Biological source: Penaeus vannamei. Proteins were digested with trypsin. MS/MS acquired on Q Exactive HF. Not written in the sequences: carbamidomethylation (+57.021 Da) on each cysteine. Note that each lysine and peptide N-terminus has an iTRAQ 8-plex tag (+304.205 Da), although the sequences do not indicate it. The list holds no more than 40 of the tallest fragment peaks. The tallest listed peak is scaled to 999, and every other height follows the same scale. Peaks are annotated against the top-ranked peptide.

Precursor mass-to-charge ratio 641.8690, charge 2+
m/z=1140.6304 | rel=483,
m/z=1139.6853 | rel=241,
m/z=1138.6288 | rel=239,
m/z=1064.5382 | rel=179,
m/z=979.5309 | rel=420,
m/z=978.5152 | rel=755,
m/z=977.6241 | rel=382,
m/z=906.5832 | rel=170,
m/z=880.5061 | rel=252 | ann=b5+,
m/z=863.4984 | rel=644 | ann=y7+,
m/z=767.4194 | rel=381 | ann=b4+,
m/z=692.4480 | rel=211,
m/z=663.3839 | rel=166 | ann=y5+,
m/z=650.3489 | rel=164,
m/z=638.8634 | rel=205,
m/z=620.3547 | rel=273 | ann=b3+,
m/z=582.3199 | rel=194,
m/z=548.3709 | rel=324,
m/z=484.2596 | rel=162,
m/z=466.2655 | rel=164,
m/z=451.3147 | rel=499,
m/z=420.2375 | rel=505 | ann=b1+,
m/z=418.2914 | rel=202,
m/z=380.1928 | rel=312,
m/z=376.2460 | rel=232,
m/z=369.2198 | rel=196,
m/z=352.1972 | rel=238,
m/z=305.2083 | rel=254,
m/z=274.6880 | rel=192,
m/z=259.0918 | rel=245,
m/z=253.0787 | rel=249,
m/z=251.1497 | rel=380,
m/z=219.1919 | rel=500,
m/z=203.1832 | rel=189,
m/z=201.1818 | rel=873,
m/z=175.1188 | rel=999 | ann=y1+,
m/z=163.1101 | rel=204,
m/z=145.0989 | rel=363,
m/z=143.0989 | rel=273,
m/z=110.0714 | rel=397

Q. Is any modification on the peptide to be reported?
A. No.

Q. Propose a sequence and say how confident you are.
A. DSLFIVER [very high]

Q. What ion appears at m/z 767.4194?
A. The ion observed at m/z 767.4194 is b4+. It represents the first 4 residues (DSLF), charge 1+.

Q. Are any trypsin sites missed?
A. No, none.